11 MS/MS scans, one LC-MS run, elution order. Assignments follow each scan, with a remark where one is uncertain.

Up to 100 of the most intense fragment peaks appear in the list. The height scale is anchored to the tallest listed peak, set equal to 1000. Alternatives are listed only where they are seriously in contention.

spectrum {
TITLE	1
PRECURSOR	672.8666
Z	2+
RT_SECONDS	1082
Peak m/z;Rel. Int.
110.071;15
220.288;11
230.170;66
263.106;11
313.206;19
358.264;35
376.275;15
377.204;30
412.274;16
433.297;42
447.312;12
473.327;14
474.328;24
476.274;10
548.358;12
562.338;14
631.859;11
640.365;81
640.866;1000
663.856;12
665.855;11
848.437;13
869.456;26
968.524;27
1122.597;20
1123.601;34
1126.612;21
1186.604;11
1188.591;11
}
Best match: [TMT6plex]-M[Oxidation]VGSYEGK[TMT6plex]
Conf.: 85%
Next best: n/a
Annotated peaks: 230.170 is cleaved tag | 358.264 is y1-H2O | 376.275 is y1 | 377.204 is b1 | 412.274 is b2-CH4SO | 433.297 is y2 | 476.274 is b2 | 562.338 is y3 | 640.866 is p-CH4SO²⁺ | 663.856 is p-H2O²⁺ | 848.437 is b6-CH4SO | 869.456 is y6 | 968.524 is y7

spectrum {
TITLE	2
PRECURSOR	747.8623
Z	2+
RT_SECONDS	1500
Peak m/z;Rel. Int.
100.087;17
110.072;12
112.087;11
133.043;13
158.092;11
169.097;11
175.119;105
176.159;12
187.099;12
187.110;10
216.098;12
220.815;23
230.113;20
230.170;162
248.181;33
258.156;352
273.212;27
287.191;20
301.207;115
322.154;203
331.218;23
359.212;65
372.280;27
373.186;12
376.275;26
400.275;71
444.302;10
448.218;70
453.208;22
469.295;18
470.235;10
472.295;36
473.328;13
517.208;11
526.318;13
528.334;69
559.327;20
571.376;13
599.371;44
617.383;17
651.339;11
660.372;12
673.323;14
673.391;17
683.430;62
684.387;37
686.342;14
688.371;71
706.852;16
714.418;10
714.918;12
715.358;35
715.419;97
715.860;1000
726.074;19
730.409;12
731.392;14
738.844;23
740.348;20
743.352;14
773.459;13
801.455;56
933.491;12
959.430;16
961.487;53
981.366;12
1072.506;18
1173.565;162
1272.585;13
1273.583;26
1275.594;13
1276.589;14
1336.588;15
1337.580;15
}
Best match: [TMT6plex]-ELSEIC[Carbamidomethyl]PDM[Oxidation]R
Conf.: 99%
Next best: n/a
Annotated peaks: 112.087 is Imm-R-NH3 | 133.043 is Imm-C(cam) | 158.092 is y1-NH3 | 175.119 is y1 | 230.170 is cleaved tag | 258.156 is y2-CH4SO | 322.154 is y2 | 331.218 is a1 | 359.212 is b1 | 373.186 is y3-CH4SO | 444.302 is a2 | 470.235 is y4-CH4SO | 472.295 is b2 | 517.208 is y4-NH3 | 559.327 is b3 | 660.372 is a4 | 688.371 is b4 | 715.860 is p-CH4SO²⁺ | 743.352 is y6-CH4SO | 773.459 is a5 | 801.455 is b5 | 933.491 is a6 | 959.430 is y8-CH4SO | 961.487 is b6 | 1072.506 is y9-CH4SO | 1173.565 is b8

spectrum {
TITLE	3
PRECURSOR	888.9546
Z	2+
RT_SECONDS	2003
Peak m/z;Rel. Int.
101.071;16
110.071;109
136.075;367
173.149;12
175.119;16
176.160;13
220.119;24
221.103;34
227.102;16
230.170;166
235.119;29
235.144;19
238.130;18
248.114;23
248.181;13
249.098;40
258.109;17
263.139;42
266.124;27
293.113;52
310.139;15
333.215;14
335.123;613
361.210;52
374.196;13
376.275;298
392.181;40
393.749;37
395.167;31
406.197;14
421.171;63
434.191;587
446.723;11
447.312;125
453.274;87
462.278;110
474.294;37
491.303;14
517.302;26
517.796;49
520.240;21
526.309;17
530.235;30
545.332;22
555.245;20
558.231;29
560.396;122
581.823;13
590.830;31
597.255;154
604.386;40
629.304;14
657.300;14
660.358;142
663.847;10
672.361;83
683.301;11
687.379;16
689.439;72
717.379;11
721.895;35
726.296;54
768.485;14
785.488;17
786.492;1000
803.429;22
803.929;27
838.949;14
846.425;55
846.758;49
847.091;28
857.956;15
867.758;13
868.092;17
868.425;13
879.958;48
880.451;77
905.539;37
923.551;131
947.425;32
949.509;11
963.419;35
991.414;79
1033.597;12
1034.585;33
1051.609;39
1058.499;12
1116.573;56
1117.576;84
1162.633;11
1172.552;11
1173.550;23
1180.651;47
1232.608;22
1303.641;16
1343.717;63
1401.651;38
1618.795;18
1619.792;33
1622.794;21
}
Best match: [TMT6plex]-MLADGPN[Deamidated]EDLDK[TMT6plex]
Conf.: 65%
Next best: n/a
Annotated peaks: 230.170 is cleaved tag | 333.215 is a1 | 361.210 is b1 | 376.275 is y1 | 474.294 is b2 | 491.303 is y2 | 545.332 is b3 | 604.386 is y3 | 660.358 is b4 | 717.379 is b5 | 879.958 is p-H2O²⁺ | 880.451 is p-NH3²⁺ | 1058.499 is b8 | 1401.651 is b11

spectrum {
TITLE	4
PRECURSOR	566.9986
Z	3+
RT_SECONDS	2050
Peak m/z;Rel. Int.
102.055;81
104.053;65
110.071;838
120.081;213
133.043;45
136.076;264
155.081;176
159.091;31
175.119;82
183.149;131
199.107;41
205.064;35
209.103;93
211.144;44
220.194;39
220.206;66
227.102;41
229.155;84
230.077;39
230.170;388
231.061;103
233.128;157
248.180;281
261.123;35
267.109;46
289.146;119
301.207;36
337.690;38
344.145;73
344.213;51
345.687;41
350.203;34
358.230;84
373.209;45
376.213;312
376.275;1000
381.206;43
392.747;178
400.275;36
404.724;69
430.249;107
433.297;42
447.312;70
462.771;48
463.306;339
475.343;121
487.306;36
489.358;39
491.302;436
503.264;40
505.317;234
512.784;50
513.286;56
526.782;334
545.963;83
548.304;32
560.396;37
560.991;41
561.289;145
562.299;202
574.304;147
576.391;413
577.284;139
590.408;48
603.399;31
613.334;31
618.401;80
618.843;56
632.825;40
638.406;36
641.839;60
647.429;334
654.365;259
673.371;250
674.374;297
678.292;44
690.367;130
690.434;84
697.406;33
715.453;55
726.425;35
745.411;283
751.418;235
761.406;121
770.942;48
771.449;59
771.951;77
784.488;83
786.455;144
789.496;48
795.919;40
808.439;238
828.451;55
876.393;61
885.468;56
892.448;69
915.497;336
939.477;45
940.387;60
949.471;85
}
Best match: [TMT6plex]-SGEAVLEHALSK[TMT6plex]
Conf.: 99%
Next best: n/a
Annotated peaks: 102.055 is Imm-E | 110.071 is Imm-H | 230.170 is cleaved tag | 376.275 is y1 | 392.747 is y5²⁺ | 463.306 is y2 | 503.264 is b3 | 526.782 is b8²⁺ | 560.991 is p-H2O³⁺ | 562.299 is b9²⁺ | 574.304 is b4 | 576.391 is y3 | 618.843 is b10²⁺ | 647.429 is y4 | 673.371 is b5 | 784.488 is y5 | 786.455 is b6 | 915.497 is b7

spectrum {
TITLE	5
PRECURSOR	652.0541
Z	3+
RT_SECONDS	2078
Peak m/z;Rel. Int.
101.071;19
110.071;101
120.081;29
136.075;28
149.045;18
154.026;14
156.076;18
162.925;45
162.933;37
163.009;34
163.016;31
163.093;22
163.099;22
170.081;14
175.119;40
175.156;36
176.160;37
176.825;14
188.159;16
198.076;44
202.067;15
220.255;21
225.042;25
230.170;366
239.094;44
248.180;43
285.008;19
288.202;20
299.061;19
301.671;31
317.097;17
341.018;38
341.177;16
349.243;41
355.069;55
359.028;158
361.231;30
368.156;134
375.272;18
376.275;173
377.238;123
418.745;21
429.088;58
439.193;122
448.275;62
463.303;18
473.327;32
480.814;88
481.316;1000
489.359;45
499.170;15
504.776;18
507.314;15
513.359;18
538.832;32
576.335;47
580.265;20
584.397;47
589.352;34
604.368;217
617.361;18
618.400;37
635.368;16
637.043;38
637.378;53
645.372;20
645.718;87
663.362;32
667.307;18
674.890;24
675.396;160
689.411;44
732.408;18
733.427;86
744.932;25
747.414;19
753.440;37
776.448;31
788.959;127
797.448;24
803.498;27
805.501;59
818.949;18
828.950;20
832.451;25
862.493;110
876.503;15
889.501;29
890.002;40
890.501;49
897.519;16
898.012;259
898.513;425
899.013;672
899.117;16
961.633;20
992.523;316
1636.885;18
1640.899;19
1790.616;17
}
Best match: [TMT6plex]-FAQSLTDK[TMT6plex]PMK[TMT6plex] selected as M+1
Conf.: 99%
Next best: n/a
Annotated peaks: 101.071 is Imm-Q | 120.081 is Imm-F | 230.170 is cleaved tag | 349.243 is a1 | 376.275 is y1 | 377.238 is b1 | 448.275 is b2 | 481.316 is y4²⁺ | 507.314 is y2 | 538.832 is y5²⁺ | 576.335 is b3 | 589.352 is y6²⁺ | 604.368 is y3 | 635.368 is a4 | 637.378 is y7-NH3²⁺ | 645.718 is p-H2O³⁺ | 663.362 is b4 | 675.396 is b8²⁺ | 689.411 is y8²⁺ | 744.932 is y9-NH3²⁺ | 753.440 is y9²⁺ | 776.448 is b5 | 788.959 is y10²⁺ | 961.633 is y4 | 992.523 is b7

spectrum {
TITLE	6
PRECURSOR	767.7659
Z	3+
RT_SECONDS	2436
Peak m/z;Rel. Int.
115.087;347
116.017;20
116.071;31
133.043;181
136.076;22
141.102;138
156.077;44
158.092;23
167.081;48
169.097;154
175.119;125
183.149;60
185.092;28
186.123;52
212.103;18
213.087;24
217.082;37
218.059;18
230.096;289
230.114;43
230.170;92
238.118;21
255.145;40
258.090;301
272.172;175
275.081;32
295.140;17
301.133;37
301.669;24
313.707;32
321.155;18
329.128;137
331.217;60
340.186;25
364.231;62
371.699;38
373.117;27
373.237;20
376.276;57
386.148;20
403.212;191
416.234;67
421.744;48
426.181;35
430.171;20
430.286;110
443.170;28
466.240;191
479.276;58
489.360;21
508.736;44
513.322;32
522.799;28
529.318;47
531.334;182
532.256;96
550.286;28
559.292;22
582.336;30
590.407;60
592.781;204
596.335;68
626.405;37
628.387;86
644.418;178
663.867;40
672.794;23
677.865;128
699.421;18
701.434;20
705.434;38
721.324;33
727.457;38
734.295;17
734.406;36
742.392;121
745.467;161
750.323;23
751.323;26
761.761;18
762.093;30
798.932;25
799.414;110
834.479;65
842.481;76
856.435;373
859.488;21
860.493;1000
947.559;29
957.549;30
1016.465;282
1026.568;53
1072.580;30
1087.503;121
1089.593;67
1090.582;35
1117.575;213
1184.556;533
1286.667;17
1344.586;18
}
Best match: [TMT6plex]-K[TMT6plex]APEC[Carbamidomethyl]FYIEDTLK[TMT6plex]
Conf.: 90%
Next best: n/a
Annotated peaks: 133.043 is Imm-C(cam) | 136.076 is Imm-Y | 230.170 is cleaved tag | 376.276 is y1 | 489.360 is y2 | 522.799 is b5²⁺ | 590.407 is y3 | 596.335 is b6²⁺ | 677.865 is b7²⁺ | 705.434 is y4 | 734.406 is b8²⁺ | 761.761 is p-H2O³⁺ | 762.093 is p-NH3³⁺ | 798.932 is b9²⁺ | 834.479 is y5 | 856.435 is b10²⁺ | 947.559 is y6

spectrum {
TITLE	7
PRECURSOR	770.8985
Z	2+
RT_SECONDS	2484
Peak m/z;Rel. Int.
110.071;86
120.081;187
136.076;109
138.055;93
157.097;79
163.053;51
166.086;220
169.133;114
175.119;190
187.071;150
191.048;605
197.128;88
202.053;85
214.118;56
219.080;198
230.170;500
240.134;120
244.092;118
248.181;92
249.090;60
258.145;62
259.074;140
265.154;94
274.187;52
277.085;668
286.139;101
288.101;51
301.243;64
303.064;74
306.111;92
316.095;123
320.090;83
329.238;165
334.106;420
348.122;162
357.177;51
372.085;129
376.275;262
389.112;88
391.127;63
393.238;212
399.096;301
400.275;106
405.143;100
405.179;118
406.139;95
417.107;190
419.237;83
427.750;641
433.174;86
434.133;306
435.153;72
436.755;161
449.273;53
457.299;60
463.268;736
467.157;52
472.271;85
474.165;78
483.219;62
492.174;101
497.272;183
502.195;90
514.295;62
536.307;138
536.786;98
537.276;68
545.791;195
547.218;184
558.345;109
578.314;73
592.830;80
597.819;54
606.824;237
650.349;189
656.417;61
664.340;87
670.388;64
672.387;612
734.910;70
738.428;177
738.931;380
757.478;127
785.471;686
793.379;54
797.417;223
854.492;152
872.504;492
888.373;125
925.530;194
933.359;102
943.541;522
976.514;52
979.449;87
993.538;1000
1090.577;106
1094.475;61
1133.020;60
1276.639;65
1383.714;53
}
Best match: [TMT6plex]-VAGTNISAM[Oxidation]EGVF
Conf.: 99%
Next best: n/a
Annotated peaks: 120.081 is Imm-F | 166.086 is y1 | 230.170 is cleaved tag | 265.154 is y2 | 286.139 is int(EGV) | 288.101 is int(SAM[Oxidation]-H2O) | 301.243 is a1 | 306.111 is int(SAM[Oxidation]) | 316.095 is int(M[Oxidation]EG-H2O) | 329.238 is b1 | 334.106 is int(M[Oxidation]EG) | 348.122 is int(AM[Oxidation]E) | 400.275 is b2 | 405.143 is int(AM[Oxidation]EG) | 433.174 is int(M[Oxidation]EGV) | 435.153 is int(SAM[Oxidation]E) | 457.299 is b3 | 558.345 is b4 | 672.387 is b5 | 757.478 is a6 | 785.471 is b6 | 854.492 is b7-H2O | 872.504 is b7 | 925.530 is b8-H2O | 943.541 is b8 | 1090.577 is b9 | 1276.639 is b11

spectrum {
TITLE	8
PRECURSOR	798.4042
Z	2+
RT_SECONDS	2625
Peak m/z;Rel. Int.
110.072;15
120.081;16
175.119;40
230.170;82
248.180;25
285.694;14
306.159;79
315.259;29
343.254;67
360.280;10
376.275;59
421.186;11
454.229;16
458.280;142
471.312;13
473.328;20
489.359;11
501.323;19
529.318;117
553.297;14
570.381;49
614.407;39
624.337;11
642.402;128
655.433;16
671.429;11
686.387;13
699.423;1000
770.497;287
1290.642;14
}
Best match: [TMT6plex]-IQIAEFEDDMR
Conf.: 90%
Next best: n/a
Annotated peaks: 120.081 is Imm-F | 175.119 is y1 | 230.170 is cleaved tag | 306.159 is y2 | 315.259 is a1 | 343.254 is b1 | 421.186 is y3 | 471.312 is b2 | 655.433 is b4 | 1290.642 is b9

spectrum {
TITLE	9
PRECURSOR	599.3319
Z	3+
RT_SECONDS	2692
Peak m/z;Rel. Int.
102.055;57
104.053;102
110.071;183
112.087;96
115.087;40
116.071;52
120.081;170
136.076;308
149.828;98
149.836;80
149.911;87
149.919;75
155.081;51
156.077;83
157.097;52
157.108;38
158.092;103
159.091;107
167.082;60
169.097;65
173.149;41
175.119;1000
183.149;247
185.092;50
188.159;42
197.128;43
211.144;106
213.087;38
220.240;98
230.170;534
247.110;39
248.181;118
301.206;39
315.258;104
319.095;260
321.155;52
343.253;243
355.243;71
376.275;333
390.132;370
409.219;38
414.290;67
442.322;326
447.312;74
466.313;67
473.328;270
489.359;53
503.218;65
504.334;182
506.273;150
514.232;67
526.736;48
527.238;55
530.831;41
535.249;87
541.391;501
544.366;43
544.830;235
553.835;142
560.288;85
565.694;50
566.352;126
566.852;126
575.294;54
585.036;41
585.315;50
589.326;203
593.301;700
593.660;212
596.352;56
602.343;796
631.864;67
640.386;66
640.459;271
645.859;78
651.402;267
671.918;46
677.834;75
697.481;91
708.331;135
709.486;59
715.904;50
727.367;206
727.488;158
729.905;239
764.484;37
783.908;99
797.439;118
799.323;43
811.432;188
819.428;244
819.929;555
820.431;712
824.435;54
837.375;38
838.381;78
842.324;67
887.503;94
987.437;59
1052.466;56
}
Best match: [TMT6plex]-LVVVSPIEDSPAYR with a sodium ion in place of a proton (+21.982 Da) (unlocalised)
Conf.: 90%
Next best: n/a
Annotated peaks: 112.087 is Imm-R-NH3 | 136.076 is Imm-Y | 157.108 is y1-H2O | 158.092 is y1-NH3 | 175.119 is y1 | 230.170 is cleaved tag | 315.258 is a1 | 321.155 is y2-NH3 | 343.253 is b1 | 409.219 is y3 | 442.322 is b2 | 506.273 is y4 | 526.736 is y9-NH3²⁺ | 527.238 is y9-NH3²⁺ M+1 | 535.249 is y9²⁺ | 541.391 is b3 | 575.294 is y5-H2O | 593.301 is y5 | 593.660 is p-NH3³⁺ | 640.459 is b4 | 677.834 is y12²⁺ | 708.331 is y6 | 709.486 is b5-H2O | 727.367 is y13²⁺ | 727.488 is b5 | 842.324 is y7-NH3 | 1052.466 is y9-NH3

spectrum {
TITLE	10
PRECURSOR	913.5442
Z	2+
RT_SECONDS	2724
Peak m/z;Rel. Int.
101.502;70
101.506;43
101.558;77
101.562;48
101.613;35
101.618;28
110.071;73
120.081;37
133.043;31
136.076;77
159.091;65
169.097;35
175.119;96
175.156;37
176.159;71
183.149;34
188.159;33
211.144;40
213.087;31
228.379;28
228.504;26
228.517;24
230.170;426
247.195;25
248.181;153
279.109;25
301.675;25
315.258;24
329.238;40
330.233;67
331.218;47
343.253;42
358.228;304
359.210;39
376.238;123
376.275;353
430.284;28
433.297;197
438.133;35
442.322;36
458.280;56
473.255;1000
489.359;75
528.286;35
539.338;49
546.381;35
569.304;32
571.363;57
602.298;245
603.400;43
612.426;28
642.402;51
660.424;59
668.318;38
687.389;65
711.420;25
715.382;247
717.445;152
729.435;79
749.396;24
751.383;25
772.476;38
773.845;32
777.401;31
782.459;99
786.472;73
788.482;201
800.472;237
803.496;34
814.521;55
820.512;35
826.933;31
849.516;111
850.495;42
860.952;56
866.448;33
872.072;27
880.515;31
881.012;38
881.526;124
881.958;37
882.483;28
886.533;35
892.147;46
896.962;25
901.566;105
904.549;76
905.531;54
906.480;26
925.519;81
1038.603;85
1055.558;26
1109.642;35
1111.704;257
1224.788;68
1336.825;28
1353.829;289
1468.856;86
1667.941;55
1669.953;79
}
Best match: [TMT6plex]-QN[Deamidated]ELPIIAGGGIGK[TMT6plex]
Conf.: 99%
Next best: n/a
Annotated peaks: 183.149 is int(LP-CO) | 211.144 is int(LP) | 230.170 is cleaved tag | 330.233 is a1 | 358.228 is b1 | 376.275 is y1 | 433.297 is y2 | 473.255 is b2 | 546.381 is y3 | 602.298 is b3 | 603.400 is y4 | 660.424 is y5 | 687.389 is a4 | 715.382 is b4 | 717.445 is y6 | 788.482 is y7 | 901.566 is y8 | 925.519 is b6 | 1038.603 is b7 | 1109.642 is b8 | 1111.704 is y10 | 1224.788 is y11 | 1353.829 is y12 | 1468.856 is y13

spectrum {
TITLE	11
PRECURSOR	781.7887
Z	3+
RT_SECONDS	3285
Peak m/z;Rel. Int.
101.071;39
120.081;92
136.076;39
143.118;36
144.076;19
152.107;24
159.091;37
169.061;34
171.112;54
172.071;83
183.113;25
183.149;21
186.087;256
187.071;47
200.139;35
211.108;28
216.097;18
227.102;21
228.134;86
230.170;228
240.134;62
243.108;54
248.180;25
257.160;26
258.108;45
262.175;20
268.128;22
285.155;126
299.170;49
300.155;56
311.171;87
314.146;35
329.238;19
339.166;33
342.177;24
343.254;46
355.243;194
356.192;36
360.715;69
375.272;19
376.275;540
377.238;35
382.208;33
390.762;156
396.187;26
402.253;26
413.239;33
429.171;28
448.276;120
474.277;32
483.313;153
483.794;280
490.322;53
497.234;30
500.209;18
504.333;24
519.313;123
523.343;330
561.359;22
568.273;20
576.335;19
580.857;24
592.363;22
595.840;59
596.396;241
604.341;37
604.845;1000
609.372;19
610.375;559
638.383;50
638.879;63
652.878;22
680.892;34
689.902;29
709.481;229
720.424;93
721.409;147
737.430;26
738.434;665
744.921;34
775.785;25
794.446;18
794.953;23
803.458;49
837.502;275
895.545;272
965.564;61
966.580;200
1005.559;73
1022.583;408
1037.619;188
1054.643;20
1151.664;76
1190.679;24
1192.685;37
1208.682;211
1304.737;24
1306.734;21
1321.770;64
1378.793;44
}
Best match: [TMT6plex]-PGVLLADAANGIGQVQSFK[TMT6plex]
Conf.: 99%
Next best: n/a
Annotated peaks: 101.071 is Imm-Q | 120.081 is Imm-F | 143.118 is int(GI-CO) | 144.076 is int(NG-CO) | 171.112 is int(GI) | 172.071 is int(NG) | 186.087 is int(AN) | 187.071 is int(AD) | 200.139 is int(QV-CO) | 216.097 is int(QS) | 228.134 is int(QV) | 230.170 is cleaved tag | 243.108 is int(ANG) | 258.108 is int(ADA) | 262.175 is y2²⁺ | 285.155 is int(NGI) | 299.170 is int(IGQ) | 300.155 is int(LAD) | 314.146 is int(AANG) | 342.177 is int(NGIG) | 356.192 is int(QVQ) | 360.715 is y4-H2O²⁺ | 376.275 is y1 | 413.239 is int(LLAD) | 474.277 is y6-H2O²⁺ | 483.313 is b3 | 523.343 is y2 | 592.363 is y3-H2O | 596.396 is b4 | 610.375 is y3 | 709.481 is b5 | 720.424 is y4-H2O | 721.409 is y4-NH3 | 738.434 is y4 | 775.785 is p-H2O³⁺ | 837.502 is y5 | 895.545 is b7 | 965.564 is y6 | 966.580 is b8 | 1005.559 is y7-NH3 | 1022.583 is y7 | 1037.619 is b9 | 1151.664 is b10 | 1190.679 is b11-H2O | 1192.685 is y9 | 1208.682 is b11 | 1304.737 is b12-NH3 | 1306.734 is y10 | 1321.770 is b12 | 1378.793 is b13

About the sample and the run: Sample organism: Oceanidesulfovibrio marinus. Sample details: run type: fraction series; strain: CS1; material: cells. Proteins were digested with trypsin. MS instrument: Q Exactive Plus | fragmentation: HCD.